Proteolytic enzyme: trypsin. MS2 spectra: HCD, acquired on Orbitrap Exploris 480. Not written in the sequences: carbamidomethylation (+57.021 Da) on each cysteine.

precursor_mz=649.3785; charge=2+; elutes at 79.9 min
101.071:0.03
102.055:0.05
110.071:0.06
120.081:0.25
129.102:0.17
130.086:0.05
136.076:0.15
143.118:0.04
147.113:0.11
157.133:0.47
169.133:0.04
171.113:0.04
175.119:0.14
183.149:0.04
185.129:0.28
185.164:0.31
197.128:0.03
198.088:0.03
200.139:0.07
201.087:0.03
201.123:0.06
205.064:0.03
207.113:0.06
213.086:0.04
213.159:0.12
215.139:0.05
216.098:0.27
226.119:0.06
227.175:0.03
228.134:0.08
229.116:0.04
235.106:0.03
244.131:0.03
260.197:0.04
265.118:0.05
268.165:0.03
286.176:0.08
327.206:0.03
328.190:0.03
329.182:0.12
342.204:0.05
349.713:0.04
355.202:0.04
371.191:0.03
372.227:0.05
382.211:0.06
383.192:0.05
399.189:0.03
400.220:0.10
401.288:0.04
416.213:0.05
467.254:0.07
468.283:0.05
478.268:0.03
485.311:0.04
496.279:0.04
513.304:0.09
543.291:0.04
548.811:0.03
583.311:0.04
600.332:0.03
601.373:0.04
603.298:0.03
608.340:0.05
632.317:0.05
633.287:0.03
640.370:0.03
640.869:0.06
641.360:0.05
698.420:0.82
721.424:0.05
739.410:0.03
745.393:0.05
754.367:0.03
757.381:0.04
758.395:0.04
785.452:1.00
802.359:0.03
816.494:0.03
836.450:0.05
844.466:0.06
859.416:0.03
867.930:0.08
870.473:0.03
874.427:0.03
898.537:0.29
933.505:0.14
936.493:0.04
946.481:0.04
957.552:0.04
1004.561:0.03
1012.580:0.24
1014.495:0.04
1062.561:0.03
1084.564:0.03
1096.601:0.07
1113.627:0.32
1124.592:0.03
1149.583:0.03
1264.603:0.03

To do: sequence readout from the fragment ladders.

The uncharged mass of the precursor at m/z 649.3785 (2+) is 1296.742 Da.

y series, read from the C-terminus, starting from water plus a proton (19.018):
y1 175.119: +156.101 = R
y3 401.288: +226.169 = perhaps L/I + L/I
y5 601.373: +200.085 = a gap consistent with A + E
y6 698.420: +97.047 = P
y7 785.452: +87.032 = S
y8 898.537: +113.085 = L/I
y9 1012.580: +114.043 = N
y10 1113.627: +101.047 = T
Remaining mass between the last y ion and MH+: 184.12 = a gap consistent with A + L/I

b series, N-terminal end first, starting from the mass of a proton (1.007):
b2 185.129: +184.122 = a gap consistent with A + L/I
b3 286.176: +101.047 = T
b4 400.220: +114.044 = N
b5 513.304: +113.084 = L/I
b6 600.332: +87.028 = S

The steps fix <184.122>TNLSP<200.085><226.169>R, where a mass stands for residues that they leave open. Read L as L or I.

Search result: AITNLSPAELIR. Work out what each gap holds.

AI weighs 184.121, for the gap of 184.122.
AE weighs 200.080, for the gap of 200.085.
LI weighs 226.168, for the gap of 226.169.
Whole peptide: calculated 1296.740 Da, measured 1296.742.

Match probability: 99%
Ions assigned:
y1: 175.119
y3: 401.288
y5: 601.373
y6: 698.420
y6(2+): 349.713
y7: 785.452
y8: 898.537
y9: 1012.580
y10: 1113.627
b2: 185.129
b3: 286.176
b4: 400.220
b5: 513.304
b6: 600.332
y10-NH3: 1096.601
b3-H2O: 268.165
b4-H2O: 382.211
b4-NH3: 383.192
b5-NH3: 496.279
b6-NH3: 583.311
a2: 157.133
a4: 372.227
a5: 485.311
parent-H2O(2+): 640.370
parent-NH3(2+): 640.869
IT-H2O internal: 197.128
TN-H2O internal: 198.088
NL-CO internal: 200.139
AE internal: 201.087
LS internal: 201.123
IT internal: 215.139
TN internal: 216.098
LI internal: 227.175
NL internal: 228.134
ITN internal: 329.182
TNLS internal: 416.213
Imm-E: 102.055
Apparently also in the isolation window: VINLDKDSEPDIYNAIK [z=3] - y1 147.113, b2 213.159, y2 260.197, b3 327.206, y5 608.340, y6 721.424, y7 836.450, y8 933.505, y10 1149.583, y11 1264.603